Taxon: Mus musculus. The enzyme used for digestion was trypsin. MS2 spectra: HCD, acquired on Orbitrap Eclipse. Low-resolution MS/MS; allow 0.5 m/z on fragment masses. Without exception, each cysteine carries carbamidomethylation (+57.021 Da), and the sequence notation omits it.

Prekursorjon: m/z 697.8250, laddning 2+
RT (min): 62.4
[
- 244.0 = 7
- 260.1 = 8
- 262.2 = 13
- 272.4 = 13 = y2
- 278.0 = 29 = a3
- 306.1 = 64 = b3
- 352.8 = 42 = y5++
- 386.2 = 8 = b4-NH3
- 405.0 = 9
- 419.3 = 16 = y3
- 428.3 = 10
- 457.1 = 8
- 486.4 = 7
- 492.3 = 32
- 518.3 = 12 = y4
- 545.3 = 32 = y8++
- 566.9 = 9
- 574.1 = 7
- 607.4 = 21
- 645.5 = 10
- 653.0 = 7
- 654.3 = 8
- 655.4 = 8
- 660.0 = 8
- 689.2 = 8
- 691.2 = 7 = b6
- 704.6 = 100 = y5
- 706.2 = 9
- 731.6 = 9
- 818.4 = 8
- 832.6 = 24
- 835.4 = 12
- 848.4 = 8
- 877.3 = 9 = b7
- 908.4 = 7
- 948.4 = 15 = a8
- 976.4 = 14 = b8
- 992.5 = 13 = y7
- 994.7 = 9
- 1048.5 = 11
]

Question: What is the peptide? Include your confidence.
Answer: (pyro)-QGHPCQWVFPR (0.99)

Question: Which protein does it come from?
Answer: E3 ubiquitin-protein ligase RNF213 (Rnf213, E9Q555), residues 4247 to 4257.

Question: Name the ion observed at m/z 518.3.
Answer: The peak at m/z 518.3 comes from y4, that is, the last 4 residues (VFPR), charge 1+.

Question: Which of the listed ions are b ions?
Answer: b3, b6, b7 and b8.

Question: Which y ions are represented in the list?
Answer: y2, y3, y4, y5, y7 and y8.